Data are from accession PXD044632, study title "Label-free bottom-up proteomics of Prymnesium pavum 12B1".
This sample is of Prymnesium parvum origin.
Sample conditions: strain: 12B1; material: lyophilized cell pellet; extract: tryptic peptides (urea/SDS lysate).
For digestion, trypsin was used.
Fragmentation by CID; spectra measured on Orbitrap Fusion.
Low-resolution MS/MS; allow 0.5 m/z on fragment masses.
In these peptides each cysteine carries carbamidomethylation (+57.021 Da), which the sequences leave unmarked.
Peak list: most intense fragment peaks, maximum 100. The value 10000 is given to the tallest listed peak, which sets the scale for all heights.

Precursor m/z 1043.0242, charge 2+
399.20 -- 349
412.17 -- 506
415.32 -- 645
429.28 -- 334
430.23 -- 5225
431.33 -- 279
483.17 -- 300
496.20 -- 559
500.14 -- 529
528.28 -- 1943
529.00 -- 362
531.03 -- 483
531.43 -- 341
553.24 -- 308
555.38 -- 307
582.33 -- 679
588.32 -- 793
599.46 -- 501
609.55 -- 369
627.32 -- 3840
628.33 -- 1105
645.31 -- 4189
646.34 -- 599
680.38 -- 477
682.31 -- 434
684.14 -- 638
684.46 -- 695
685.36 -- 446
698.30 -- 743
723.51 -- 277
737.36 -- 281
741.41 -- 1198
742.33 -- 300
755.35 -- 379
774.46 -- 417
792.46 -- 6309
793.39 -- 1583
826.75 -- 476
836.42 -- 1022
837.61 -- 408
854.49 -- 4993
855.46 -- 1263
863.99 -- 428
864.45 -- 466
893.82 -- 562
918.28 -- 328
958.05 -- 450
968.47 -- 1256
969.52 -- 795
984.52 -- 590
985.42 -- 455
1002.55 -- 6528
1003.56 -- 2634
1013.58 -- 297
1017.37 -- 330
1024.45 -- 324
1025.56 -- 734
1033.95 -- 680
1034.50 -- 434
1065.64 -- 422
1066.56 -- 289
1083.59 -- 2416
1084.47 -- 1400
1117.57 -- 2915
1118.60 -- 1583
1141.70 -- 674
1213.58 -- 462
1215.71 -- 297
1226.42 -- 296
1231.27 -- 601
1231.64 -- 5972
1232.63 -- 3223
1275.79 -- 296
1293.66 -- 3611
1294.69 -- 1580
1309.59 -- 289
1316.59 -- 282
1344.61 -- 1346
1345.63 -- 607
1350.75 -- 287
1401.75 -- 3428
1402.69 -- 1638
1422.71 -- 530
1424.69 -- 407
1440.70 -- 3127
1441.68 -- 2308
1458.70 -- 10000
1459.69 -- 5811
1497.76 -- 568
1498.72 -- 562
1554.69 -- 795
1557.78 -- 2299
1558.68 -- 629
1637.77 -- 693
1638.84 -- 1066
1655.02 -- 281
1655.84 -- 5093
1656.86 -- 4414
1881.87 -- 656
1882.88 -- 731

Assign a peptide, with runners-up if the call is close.
AVEDLVGGINDPIFGGTPEGK - 0.99

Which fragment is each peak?
412.17 y4-H2O, 415.32 b4, 430.23 y4, 431.33 y4 isotope, 528.28 b5, 531.43 y5, 588.32 y6, 627.32 b6, 645.31 y7, 646.34 y7 isotope, 684.46 b7, 723.51 b8-H2O, 741.41 b8, 742.33 b8 isotope, 774.46 y8-H2O, 792.46 y8, 793.39 y8 isotope, 836.42 b9-H2O, 837.61 b9-H2O isotope, 854.49 b9, 855.46 b9 isotope, 958.05 y19++, 968.47 b10, 969.52 b10 isotope, 984.52 y10-H2O, 1002.55 y10, 1003.56 y10 isotope, 1065.64 b11-H2O, 1083.59 b11, 1084.47 b11 isotope, 1117.57 y11, 1118.60 y11 isotope, 1213.58 y12-H2O, 1231.64 y12, 1232.63 y12 isotope, 1275.79 b13-H2O, 1293.66 b13, 1294.69 b13 isotope, 1344.61 y13, 1345.63 y13 isotope, 1401.75 y14, 1402.69 y14 isotope, 1422.71 b14-H2O, 1440.70 b14, 1458.70 y15, 1459.69 y15 isotope, 1497.76 b15, 1498.72 b15 isotope, 1554.69 b16, 1557.78 y16, 1558.68 y16 isotope, 1637.77 b17-H2O, 1638.84 b17-NH3, 1655.84 b17, 1656.86 b17 isotope, 1881.87 b19, 1882.88 b19 isotope

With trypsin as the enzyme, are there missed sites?
No missed sites.

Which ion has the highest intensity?
The peak at m/z 1458.70 is y15: the last 15 residues (GGINDPIFGGTPEGK), charge 1+.